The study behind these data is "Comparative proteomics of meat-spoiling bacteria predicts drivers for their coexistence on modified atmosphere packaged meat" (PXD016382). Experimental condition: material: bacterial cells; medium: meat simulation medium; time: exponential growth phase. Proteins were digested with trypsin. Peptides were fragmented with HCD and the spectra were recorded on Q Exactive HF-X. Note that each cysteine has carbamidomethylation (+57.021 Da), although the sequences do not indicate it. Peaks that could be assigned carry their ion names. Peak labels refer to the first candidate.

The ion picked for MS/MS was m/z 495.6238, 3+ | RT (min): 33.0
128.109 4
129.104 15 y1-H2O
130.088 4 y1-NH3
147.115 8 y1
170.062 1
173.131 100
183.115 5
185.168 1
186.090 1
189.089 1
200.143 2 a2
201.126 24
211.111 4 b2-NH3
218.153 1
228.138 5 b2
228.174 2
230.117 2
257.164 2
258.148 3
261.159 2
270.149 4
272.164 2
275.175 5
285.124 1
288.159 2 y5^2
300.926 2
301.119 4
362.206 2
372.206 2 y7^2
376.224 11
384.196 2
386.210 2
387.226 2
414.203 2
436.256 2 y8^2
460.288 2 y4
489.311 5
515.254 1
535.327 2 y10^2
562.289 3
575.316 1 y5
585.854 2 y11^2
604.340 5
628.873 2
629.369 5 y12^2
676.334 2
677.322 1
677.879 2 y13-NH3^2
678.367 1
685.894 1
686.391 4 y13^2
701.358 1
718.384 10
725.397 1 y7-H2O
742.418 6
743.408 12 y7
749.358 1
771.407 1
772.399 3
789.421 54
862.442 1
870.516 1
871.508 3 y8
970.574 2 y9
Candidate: LNSTVVKPAN(deam)EAIK (fairly confident)
PTMs: deamidation on N10
Error: +16.8 ppm
Intensity explained: 21%
Cleavages seen: 10 of 13
Precursor neutral mass: 1483.850 Da
Order not fixed by the main ion series: P8-A9, E11-I13